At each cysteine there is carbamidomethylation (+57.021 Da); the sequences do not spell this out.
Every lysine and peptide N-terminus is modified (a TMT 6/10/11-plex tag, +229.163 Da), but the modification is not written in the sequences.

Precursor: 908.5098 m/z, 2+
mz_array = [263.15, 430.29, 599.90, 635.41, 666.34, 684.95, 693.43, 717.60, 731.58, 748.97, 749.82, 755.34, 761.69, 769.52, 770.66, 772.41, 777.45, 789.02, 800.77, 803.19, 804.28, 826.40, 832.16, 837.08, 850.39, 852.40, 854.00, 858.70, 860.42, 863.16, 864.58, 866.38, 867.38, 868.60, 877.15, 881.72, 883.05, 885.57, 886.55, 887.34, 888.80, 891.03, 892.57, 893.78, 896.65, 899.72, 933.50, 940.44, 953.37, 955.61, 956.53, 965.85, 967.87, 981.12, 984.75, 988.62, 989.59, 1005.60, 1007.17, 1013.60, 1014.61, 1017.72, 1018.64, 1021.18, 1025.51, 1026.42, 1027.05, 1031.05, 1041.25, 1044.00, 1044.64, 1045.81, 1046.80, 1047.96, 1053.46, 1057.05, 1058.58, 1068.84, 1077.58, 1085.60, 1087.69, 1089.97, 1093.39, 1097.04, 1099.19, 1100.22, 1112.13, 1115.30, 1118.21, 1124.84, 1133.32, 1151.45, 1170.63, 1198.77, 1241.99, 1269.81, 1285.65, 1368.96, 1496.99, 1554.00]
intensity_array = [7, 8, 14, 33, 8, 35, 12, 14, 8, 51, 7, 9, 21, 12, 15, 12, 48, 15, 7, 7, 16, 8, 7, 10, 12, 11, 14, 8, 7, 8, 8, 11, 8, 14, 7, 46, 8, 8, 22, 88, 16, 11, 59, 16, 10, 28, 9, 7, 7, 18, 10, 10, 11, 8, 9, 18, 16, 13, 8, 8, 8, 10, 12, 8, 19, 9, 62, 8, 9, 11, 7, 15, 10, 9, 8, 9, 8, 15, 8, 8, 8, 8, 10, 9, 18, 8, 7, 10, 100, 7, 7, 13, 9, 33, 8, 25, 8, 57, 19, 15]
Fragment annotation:
  263.15 y2
  731.58 y7
  1044.64 y10
  772.41 b5
  885.57 b6
  1085.60 b8
  1198.77 b9
  1269.81 b10
  635.41 b10++
  1368.96 b11
  684.95 b11++
  1496.99 b12
  748.97 b12++
  1554.00 b13
  777.45 b13++
  430.29 y4-H2O
  868.60 b6-NH3
  899.72 prec-H2O++
Proposed peptide: GSRIEIEAIAVQGPF, probability 99%
Modifications: only the fixed ones
Calculated mass: 1815.0093 Da
Precursor mass error: -2.4 ppm
Explained intensity: 26%
Bonds covered: 8 of 14
Protein's organism: Rattus norvegicus
Measured neutral mass: 1815.005 Da
Cleavage: one end was not made by the enzyme
Order not shown by the fragments: G1-E5, E7-A8, P14-F15

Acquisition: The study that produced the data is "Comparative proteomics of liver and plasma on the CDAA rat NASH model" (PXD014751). The sample under study is from Rattus norvegicus. Sample conditions: strain: Han Wistar (RjHan:WI); time: 12 weeks on diet; diet: CDAA and CSAA animals mixed in one TMT plex. Protein digestion was performed with trypsin. Instrument: Orbitrap Fusion Lumos; fragmentation: CID. Fragment m/z values are accurate only to about 0.5.